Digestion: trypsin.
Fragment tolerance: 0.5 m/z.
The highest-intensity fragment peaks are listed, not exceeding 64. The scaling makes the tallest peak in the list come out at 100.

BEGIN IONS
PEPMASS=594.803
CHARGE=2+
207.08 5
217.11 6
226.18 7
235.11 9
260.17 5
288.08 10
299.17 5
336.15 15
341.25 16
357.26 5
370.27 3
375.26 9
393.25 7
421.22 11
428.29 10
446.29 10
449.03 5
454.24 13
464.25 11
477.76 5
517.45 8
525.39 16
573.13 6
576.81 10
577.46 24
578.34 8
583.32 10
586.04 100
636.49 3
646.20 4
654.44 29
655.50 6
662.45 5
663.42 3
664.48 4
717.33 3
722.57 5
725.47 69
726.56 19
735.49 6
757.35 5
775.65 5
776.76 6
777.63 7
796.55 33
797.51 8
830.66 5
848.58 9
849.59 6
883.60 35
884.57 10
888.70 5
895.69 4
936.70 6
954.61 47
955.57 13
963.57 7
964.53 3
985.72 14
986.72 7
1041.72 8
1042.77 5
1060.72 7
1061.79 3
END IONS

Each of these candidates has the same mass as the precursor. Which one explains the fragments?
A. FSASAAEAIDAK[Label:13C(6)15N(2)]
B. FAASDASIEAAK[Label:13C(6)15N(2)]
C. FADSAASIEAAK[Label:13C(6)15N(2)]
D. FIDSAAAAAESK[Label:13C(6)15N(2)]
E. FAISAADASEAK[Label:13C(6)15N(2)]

Pick A, FSASAAEAIDAK[Label:13C(6)15N(2)].

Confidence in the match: confident
Fragment assignments:
* 217.11 = b2-H2O
* 226.18 = y2
* 235.11 = b2
* 288.08 = b3-H2O
* 341.25 = y3
* 375.26 = b4-H2O
* 393.25 = b4
* 446.29 = b5-H2O
* 454.24 = y4
* 464.25 = b5
* 525.39 = y5
* 586.04 = parent-H2O(2+)
* 654.44 = y6
* 655.50 = y6 iso1
* 664.48 = b7
* 717.33 = b8-H2O
* 725.47 = y7
* 726.56 = y7 iso1
* 735.49 = b8
* 796.55 = y8
* 797.51 = y8 iso1
* 848.58 = b9
* 849.59 = b9 iso1
* 883.60 = y9
* 884.57 = y9 iso1
* 954.61 = y10
* 955.57 = y10 iso1
* 963.57 = b10
* 964.53 = b10 iso1
* 1041.72 = y11
* 1042.77 = y11 iso1